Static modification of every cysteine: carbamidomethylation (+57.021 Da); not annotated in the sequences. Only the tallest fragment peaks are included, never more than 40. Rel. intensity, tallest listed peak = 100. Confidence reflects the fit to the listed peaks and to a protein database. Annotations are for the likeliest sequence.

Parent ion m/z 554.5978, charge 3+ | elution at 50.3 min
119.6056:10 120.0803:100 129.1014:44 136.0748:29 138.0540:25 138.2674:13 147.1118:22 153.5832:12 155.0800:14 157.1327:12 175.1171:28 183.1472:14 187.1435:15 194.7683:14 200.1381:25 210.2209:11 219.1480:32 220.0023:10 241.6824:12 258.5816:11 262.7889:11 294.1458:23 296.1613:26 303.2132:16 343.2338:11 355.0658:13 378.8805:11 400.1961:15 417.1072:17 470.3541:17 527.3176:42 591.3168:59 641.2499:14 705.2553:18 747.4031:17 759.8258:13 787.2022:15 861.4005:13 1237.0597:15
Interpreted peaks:
- y5, 591.3168
- y1-H2O, 129.1014
- y5-CH4SO, 527.3176
- y5++, 296.1613
- y2, 294.1458
- y1, 147.1118
- b7, 705.2553
- y7, 747.4031
- b7-CH4SO, 641.2499
- b2-CH4SO, 155.0800
- y3-CH4SO, 343.2338
Candidate peptides:
1) AM(+15.99)EGDQGPLGVPSIM(+15.99)K	0.90
PTMs: oxidation on M2 and oxidation on M15 | Molecular formula: C69H116N18O25S2 | Theoretical neutral mass: 1660.7800 Da | Precursor mass error: -5.1 ppm | Intensity explained: 35% | Backbone bonds with an ion: 5 of 15 | Protein: Elongation factor Tu (tufB, A0A0K2G9S8) | Precursor neutral mass: 1660.772 Da | Order not fixed by the main ion series: A1-G7, P8-L9, G10-V11, P12-I14

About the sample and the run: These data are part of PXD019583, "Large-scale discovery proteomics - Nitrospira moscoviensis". The biological source of the sample is Nitrospira moscoviensis. Conditions of this sample: run type: fraction series; strain: M-1; genome: NZ_CP011801.1; material: cells; medium: NOB mineral salts medium with nitrite; setting: membrane bioreactor, steady state; extract: soluble protein fraction, high pH reversed-phase fractionated; fraction: high pH fraction 5. Proteins were proteolysed with trypsin. Source instrument: Q Exactive.